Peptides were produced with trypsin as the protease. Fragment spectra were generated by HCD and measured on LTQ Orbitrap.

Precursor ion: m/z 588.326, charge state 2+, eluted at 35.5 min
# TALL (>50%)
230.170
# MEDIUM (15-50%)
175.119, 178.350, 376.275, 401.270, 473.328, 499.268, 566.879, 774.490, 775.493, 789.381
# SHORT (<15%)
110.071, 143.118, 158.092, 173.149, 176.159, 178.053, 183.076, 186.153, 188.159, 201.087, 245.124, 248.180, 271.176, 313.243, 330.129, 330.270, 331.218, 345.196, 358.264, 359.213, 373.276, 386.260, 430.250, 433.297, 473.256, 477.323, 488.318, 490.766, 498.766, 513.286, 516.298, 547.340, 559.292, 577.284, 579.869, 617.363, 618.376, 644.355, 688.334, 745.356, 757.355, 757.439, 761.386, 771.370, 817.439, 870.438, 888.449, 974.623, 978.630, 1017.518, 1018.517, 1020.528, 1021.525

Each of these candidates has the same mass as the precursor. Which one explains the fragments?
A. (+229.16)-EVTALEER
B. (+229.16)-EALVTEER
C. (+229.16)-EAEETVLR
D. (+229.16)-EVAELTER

(+229.16)-EAEETVLR, labeled C. b and y ions matched to peaks: 3 for A, 4 for B, 10 for C and 3 for D.

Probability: 99%
Matched peaks: 230.170 -> intact tag, 175.119 -> y1, 789.381 -> b5, 430.250 -> b2, 359.213 -> b1, 488.318 -> y4, 688.334 -> b4, 158.092 -> y1-NH3, 559.292 -> b3, 331.218 -> a1, 771.370 -> b5-H2O, 817.439 -> y7, 330.129 -> internal AEE, 888.449 -> b6, 271.176 -> y2-NH3, 617.363 -> y5, 870.438 -> b6-H2O, 761.386 -> a5